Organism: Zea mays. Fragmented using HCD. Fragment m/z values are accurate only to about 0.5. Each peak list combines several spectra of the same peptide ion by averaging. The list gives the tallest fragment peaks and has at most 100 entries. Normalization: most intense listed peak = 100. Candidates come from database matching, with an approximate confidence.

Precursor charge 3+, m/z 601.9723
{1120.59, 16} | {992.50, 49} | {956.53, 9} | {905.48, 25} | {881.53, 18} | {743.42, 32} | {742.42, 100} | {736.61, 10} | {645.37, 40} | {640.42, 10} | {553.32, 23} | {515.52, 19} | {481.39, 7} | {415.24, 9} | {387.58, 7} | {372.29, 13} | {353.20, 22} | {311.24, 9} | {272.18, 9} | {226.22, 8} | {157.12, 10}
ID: ELQEAIKSYPDAFHR (probable)
Calculated monoisotopic mass: 1802.8951 Da | Share of listed intensity explained: 81% | Protein: Ribulose bisphosphate carboxylase small subunit, chloroplastic (RBCS, P05348) | Position in protein: 132-146 | Organism: Zea mays
Peak annotations: 645.37 y5+ | 742.42 y6+ +P | 905.48 y7+ +Y | 992.50 y8+ +S | 1120.59 y9+ +K | 157.12 y1-H2O+ | 515.52 y13-H2O+++ | 226.22 b2-NH3+ | 353.20 b3-H2O+ | 553.32 b5-H2O+ | 881.53 b8-H2O+ | 743.42 y6+ isotope